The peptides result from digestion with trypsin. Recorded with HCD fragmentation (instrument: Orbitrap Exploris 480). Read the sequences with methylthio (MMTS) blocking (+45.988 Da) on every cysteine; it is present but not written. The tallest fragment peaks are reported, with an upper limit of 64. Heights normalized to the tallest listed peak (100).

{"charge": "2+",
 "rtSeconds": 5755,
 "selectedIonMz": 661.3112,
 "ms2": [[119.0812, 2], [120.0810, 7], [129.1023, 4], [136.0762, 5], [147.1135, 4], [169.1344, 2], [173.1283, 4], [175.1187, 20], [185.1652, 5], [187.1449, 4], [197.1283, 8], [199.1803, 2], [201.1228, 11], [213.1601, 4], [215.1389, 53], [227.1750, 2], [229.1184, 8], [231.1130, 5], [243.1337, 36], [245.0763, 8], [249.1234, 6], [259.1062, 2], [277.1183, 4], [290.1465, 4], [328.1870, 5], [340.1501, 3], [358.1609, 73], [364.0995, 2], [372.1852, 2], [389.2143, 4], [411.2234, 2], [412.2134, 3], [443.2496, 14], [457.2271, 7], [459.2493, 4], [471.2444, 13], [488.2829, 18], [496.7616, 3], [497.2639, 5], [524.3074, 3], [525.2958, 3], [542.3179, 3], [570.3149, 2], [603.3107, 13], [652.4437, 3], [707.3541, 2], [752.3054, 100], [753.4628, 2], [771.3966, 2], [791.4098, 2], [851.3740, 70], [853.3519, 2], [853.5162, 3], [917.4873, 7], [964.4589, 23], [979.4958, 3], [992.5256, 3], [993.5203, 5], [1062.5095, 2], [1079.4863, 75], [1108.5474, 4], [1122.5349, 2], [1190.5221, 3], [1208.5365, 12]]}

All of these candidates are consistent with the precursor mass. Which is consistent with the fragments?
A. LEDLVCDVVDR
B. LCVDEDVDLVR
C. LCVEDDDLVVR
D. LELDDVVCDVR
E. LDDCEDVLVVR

A, peptide LEDLVCDVVDR. Matched b and y ions per candidate: 14 for A, 2 for B, 2 for C, 7 for D and 3 for E.

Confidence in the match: 0.99
Matched peaks: 752.31 y6 | 1079.49 y9 | 358.16 b3 | 851.37 y7 | 215.14 a2 | 243.13 b2 | 964.46 y8 | 175.12 y1 | 488.28 y4 | 443.25 a4 | 603.31 y5 | 471.24 b4 | 1208.54 y10 | 201.12 internal-DL-CO | 229.12 internal-DL | 245.08 internal-ED | 457.23 internal-EDLV | 328.19 internal-DLV | 185.17 internal-LV-CO | 389.21 y3 | 290.15 y2 | 213.16 internal-LV | 542.32 a5 | 1190.52 y10-H2O | 340.15 b3-H2O | 570.31 b5 | 372.19 y3-NH3 | 364.10 internal-VCD